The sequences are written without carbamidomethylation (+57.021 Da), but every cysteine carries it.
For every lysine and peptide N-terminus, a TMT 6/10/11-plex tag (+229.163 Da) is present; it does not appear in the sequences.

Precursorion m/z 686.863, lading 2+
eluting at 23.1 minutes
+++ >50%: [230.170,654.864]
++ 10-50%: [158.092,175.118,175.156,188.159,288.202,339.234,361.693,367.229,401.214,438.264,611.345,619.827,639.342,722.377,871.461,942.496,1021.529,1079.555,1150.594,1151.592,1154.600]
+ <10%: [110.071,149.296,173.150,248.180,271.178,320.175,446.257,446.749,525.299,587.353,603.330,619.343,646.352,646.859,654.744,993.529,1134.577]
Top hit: HASNM[Oxidation]LGELR, probability 0.99
Mods: oxidation on M5 | Formula: C54[13C]4H98N17[15N]O18S | Theoretical neutral mass: 1371.7132 Da | Order not shown by the fragments: L6-E8
Explained peaks:
- y1, 175.118
- y2, 288.202
- y5, 587.353
- b1, 367.229
- b2, 438.264
- b3, 525.299
- b4, 639.342
- y1-NH3, 158.092
- y2-NH3, 271.178
- y8-CH4SO, 871.461
- y9-CH4SO, 942.496
- b5-CH4SO, 722.377
- b8-CH4SO, 1021.529
- a1, 339.234
- a4, 611.345
- precursor-CH4SO^2+, 654.864
- imm. H, 110.071
- intact tag, 230.170

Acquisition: The study covers Homo sapiens and Mus musculus. Conditions of this sample: method: TMT isobaric labelling, high pH reversed-phase fractionation, nanoLC-MS/MS DDA; fraction: fraction 10. Digestion: trypsin. Ion dissociation was performed by HCD.